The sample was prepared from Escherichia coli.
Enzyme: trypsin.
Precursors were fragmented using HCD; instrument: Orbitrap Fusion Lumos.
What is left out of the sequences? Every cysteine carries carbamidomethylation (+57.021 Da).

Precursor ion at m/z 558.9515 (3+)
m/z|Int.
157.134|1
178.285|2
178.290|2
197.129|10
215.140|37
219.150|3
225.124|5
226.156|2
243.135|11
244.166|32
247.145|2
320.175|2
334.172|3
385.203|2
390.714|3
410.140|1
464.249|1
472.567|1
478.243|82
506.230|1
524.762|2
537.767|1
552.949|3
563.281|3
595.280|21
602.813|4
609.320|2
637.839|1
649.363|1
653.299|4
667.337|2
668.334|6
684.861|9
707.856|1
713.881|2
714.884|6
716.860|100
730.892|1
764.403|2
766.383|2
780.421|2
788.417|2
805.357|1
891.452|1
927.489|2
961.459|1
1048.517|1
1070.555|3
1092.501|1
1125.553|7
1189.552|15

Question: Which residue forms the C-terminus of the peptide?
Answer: K, that is, lysine.

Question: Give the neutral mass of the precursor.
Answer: Result 1673.833 Da; calc: (m/z − 1.00728) × 3.

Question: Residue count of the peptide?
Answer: The peptide has 14 residues.

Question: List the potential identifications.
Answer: EIPMRPGQLFM[Oxidation]DPK
How sure: 99%

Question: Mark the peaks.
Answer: {"a2": 215.140, "b2-H2O": 225.124, "y2-H2O": 226.156, "b2": 243.135, "y2": 244.166, "PMR internal": 385.203, "FM[Oxidation]D internal": 410.140, "y12^3+": 478.243, "y4": 506.230, "y9^2+": 524.762, "prec-H2O^3+": 552.949, "y10^2+": 602.813, "b5-H2O": 609.320, "y5": 653.299, "PMRPGQ internal": 667.337, "y11^2+": 668.334, "y12-CH4SO^2+": 684.861, "y12-H2O^2+": 707.856, "y12^2+": 716.860, "y13-H2O^2+": 764.403, "y6": 766.383, "b8-H2O": 891.452, "y9": 1048.517}